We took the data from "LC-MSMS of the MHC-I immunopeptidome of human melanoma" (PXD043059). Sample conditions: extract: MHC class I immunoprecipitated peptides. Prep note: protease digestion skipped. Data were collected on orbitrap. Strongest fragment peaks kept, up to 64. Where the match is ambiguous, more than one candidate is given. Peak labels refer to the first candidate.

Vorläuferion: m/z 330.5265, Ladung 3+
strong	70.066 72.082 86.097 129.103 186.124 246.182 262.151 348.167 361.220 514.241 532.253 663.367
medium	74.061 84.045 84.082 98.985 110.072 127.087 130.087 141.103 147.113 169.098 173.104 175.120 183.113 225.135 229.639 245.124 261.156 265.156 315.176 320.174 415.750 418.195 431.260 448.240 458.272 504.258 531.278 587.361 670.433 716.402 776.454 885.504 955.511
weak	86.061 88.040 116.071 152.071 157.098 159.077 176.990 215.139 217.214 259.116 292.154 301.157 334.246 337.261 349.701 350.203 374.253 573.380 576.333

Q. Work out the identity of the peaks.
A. Imm-V (72.082) | y1++ (74.061) | Imm-K-NH3 (84.082) | Imm-L/I (86.097) | Imm-D (88.040) | y1-H2O (129.103) | y1-NH3 (130.087) | y1 (147.113) | a2 (186.124) | y2 (246.182) | internal-SKSD (418.195) | y4 (448.240) | y5 (576.333) | y6 (663.367) | y7 (776.454)

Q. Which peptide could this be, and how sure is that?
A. NVISKSDVK (99%)

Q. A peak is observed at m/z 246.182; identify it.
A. m/z 246.182 represents y2, namely the last 2 residues (VK), charge 1+.